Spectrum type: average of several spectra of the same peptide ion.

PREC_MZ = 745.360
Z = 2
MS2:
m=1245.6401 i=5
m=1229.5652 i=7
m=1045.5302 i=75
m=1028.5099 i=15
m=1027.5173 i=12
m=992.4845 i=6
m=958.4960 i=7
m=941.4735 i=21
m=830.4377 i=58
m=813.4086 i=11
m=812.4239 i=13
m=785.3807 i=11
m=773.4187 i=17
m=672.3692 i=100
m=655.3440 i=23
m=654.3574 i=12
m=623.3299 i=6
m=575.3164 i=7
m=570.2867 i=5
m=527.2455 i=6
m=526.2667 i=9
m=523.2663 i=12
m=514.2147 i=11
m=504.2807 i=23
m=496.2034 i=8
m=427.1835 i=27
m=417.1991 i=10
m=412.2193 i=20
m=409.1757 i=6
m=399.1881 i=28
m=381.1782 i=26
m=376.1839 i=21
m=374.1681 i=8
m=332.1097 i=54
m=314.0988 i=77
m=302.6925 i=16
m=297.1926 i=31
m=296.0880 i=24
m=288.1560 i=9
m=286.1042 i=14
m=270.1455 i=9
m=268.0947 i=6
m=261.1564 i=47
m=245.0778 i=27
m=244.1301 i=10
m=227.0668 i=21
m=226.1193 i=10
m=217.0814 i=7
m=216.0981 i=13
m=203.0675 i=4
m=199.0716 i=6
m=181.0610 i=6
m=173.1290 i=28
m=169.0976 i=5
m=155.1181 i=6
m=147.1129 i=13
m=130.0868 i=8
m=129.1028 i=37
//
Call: EDSISQGTPAKDNK
Assignment confidence: 99%
Mods: none | Chemical formula: C60H100N18O26 | Bonds covered: 12 of 13 | Order not fixed by the main ion series: E1-D2
Peak labels: y1 147.1129; y2 261.1564; y3 376.1839; y4 504.2807; y5 575.3164; y6 672.3692; y7 773.4187; y8 830.4377; y9 958.4960; y10 1045.5302; y10²⁺ 523.2663; y12 1245.6401; y12²⁺ 623.3299; b2 245.0778; b3 332.1097; b12 1229.5652; y1-H2O 129.1028; y1-NH3 130.0868; y2-NH3 244.1301; y6-H2O 654.3574; y6-NH3 655.3440; y8-H2O 812.4239; y8-NH3 813.4086; y9-NH3 941.4735; y10-H2O 1027.5173; y10-NH3 1028.5099; b2-H2O 227.0668; b3-H2O 314.0988; b4-H2O 427.1835; b5-H2O 514.2147; a2 217.0814; internal PA 169.0976; internal DS 203.0675; internal SQ 216.0981; internal TPA 270.1455; internal SIS 288.1560; internal PAK 297.1926; internal SQGT 374.1681; internal PAKD 412.2193; internal PAKDN 526.2667

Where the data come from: Taxonomy: Escherichia coli. Method used for fragmentation: HCD.